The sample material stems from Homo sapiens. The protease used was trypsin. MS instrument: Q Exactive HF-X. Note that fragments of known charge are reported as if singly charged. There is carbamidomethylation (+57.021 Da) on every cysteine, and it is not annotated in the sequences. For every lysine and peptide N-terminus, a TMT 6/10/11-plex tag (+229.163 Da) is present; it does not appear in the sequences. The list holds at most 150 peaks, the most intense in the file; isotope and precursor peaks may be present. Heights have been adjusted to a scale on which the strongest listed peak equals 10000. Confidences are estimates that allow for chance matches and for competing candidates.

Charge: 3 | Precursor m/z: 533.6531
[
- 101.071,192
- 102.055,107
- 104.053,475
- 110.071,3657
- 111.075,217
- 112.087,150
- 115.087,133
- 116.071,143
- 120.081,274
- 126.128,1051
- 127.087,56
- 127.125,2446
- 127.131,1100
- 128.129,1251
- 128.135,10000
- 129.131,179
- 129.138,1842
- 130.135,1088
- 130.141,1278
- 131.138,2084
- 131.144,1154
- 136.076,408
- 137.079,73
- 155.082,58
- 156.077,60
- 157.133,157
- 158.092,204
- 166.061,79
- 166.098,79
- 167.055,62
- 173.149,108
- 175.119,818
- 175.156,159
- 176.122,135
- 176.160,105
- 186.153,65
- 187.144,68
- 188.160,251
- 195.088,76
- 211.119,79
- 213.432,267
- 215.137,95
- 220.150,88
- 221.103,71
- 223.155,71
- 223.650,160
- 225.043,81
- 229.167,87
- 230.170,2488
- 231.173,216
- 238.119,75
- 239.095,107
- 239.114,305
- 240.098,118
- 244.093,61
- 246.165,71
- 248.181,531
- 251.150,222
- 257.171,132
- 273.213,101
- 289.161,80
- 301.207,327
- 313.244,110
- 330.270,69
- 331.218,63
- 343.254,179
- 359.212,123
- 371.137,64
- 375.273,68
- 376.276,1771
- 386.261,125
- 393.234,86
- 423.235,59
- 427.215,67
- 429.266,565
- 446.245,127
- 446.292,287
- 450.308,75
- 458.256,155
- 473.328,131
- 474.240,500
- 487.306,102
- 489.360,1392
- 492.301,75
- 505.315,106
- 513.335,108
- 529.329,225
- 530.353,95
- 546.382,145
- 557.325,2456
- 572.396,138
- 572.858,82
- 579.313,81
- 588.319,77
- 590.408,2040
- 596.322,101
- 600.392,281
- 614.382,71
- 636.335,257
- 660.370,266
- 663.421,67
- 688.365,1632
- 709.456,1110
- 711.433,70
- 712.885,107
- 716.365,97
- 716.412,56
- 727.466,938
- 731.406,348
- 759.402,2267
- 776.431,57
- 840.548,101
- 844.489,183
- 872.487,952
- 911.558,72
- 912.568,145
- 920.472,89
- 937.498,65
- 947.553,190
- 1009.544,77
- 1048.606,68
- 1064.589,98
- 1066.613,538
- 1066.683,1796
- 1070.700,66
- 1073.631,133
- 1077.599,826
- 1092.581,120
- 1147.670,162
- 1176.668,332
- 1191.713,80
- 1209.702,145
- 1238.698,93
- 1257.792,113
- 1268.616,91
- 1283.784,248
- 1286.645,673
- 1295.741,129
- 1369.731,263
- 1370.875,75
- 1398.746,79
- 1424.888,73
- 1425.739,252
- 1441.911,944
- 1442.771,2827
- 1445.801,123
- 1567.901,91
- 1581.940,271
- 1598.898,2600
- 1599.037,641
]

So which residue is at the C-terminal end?
Lysine, symbol K.

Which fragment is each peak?
101.071 [imm. Q], 104.053 [imm. M], 110.071 [imm. H], 111.075 [imm. H M+1], 126.128 [reporter], 127.125 [reporter], 127.131 [reporter], 128.129 [reporter], 128.135 [reporter], 129.131 [reporter], 129.138 [reporter], 130.135 [reporter], 130.141 [reporter], 131.138 [reporter], 131.144 [reporter], 187.144 [int. TL-CO], 211.119 [int. HT-CO], 215.137 [int. TL], 221.103 [int. HT-H2O], 223.155 [int. LH-CO], 230.170 [tag ion], 231.173 [tag ion M+1], 239.114 [int. HT], 251.150 [int. LH], 273.213 [a1], 301.207 [b1], 376.276 [y1], 423.235 [int. ALHT], 429.266 [b2], 489.360 [y2], 529.329 [a3], 557.325 [b3], 572.396 [y3-H2O], 590.408 [y3], 660.370 [a4], 688.365 [b4], 709.456 [y4-H2O], 727.466 [y4], 731.406 [a5], 759.402 [b5], 840.548 [y5], 844.489 [a6], 872.487 [b6], 1009.544 [b7], 1092.581 [b8-H2O]

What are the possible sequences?
AQQMALHTLK
Confidence in the match: 99%

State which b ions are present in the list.
b1, b2, b3, b4, b5, b6 and b7.